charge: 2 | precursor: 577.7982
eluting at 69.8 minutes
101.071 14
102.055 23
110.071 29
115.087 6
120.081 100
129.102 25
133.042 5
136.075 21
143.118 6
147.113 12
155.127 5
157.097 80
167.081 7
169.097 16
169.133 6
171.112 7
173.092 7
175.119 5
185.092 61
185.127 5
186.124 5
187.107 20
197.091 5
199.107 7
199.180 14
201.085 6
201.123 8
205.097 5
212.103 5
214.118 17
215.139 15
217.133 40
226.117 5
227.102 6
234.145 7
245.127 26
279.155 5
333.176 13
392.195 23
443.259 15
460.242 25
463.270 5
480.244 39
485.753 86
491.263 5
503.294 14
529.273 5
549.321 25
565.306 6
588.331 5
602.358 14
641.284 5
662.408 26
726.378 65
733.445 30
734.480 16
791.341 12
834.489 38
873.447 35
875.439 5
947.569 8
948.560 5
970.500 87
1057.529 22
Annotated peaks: 102.055 = Imm-E; 120.081 = Imm-F; 129.102 = y1-H2O; 147.113 = y1; 157.097 = a2; 167.081 = b2-H2O; 185.092 = b2; 205.097 = internal-FG; 217.133 = internal-PF-CO; 245.127 = internal-PF; 333.176 = y3; 392.195 = internal-PFF; 480.244 = y4; 485.753 = y8^2; 491.263 = internal-PFFV; 529.273 = y9^2; 726.378 = y6; 873.447 = y7; 970.500 = y8; 1057.529 = y9
Proposed peptide: PSPFFVFGEK
Probability: 99%
Mass error: +0.9 ppm | Explained intensity: 60% | Backbone bonds with an ion: 7 of 9 | Protein: ATP-dependent RNA helicase A (DHX9, Q08211) | Residues whose order the peaks leave open: F5-V6, G8-E9

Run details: Sample source (organism): Homo sapiens. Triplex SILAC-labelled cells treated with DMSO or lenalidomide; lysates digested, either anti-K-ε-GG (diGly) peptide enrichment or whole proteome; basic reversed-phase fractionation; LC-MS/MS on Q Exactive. Recorded for this sample: extract: diGly (K-epsilon-GG) ubiquitin remnant enrichment; method: triplex SILAC (light/medium/heavy), basic reversed-phase fractionation, Q Exactive; silac mix: light lenalidomide 1 uM, medium lenalidomide 0.1 uM, heavy DMSO; fraction: 3. The method of fragmentation was HCD.